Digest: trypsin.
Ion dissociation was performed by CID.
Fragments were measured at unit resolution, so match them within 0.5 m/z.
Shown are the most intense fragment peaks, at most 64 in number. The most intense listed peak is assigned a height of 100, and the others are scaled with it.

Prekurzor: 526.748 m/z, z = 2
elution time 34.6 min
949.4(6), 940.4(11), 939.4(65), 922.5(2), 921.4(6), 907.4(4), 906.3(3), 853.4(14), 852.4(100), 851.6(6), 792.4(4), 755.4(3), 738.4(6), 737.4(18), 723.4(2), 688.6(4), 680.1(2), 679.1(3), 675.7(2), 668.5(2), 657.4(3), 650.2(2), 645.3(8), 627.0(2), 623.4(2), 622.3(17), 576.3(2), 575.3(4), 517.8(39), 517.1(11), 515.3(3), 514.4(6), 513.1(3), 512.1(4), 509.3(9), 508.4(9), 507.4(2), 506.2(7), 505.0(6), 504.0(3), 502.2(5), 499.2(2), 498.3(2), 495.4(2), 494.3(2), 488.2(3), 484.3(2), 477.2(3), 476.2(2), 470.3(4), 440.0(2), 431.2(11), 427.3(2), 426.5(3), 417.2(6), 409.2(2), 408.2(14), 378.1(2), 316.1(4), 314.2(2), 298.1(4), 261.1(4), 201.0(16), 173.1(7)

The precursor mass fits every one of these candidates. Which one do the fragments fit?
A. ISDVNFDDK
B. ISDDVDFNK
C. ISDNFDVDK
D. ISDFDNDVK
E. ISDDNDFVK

Answer: B

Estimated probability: 0.99
Ion assignments: 261.1 = y2 +NK, 408.2 = y3 +F, 622.3 = y5 +VD, 737.4 = y6 +D, 852.4 = y7 +D, 939.4 = y8 +S, 470.3 = y8(2+), 201.0 = b2 +IS, 316.1 = b3 +D, 431.2 = b4 +D, 645.3 = b6 +VD, 792.4 = b7 +F, 906.3 = b8 +N, 506.2 = y4-NH3, 921.4 = y8-H2O, 298.1 = b3-H2O, 173.1 = a2, 502.2 = a5, 517.8 = prec-H2O(2+), 409.2 = y3 iso1, 623.4 = y5 iso1, 738.4 = y6 iso1, 853.4 = y7 iso1, 922.5 = y8-H2O iso1, 940.4 = y8 iso1